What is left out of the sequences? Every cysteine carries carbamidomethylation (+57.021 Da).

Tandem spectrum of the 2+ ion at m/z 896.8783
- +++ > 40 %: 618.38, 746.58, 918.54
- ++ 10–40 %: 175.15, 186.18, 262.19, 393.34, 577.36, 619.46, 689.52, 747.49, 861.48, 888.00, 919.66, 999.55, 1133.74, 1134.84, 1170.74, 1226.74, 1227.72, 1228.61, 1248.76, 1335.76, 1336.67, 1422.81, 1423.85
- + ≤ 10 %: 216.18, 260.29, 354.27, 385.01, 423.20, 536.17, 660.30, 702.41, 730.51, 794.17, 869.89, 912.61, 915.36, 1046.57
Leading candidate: NAGQSSDSQGN[Deamidated]GAPQMSR (95%)
Mods: deamidation on N11; Precursor mass error: -1.2 ppm; Explained intensity: 74%; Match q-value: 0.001; Protein's organism: Deinococcus radiodurans; Neutral mass: 1791.742 Da; Residues the ladder does not order: N1-A2, G3-Q4, P14-Q15
Fragment matches: {"175.15": "y1", "186.18": "b2", "262.19": "y2", "354.27": "b4-NH3", "393.34": "y3", "618.38": "y5", "619.46": "y5+i", "660.30": "b7", "689.52": "y6", "730.51": "b8-NH3", "746.58": "y7", "861.48": "y8", "888.00": "precursor-H2O²⁺", "915.36": "b10-NH3", "918.54": "y9", "919.66": "y9+i", "1046.57": "y10", "1133.74": "y11", "1134.84": "y11+i", "1248.76": "y12", "1335.76": "y13", "1336.67": "y13+i", "1422.81": "y14", "1423.85": "y14+i"}

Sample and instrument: Digest: trypsin. The data were collected using HCD fragmentation. Fragment m/z values are accurate only to about 0.5.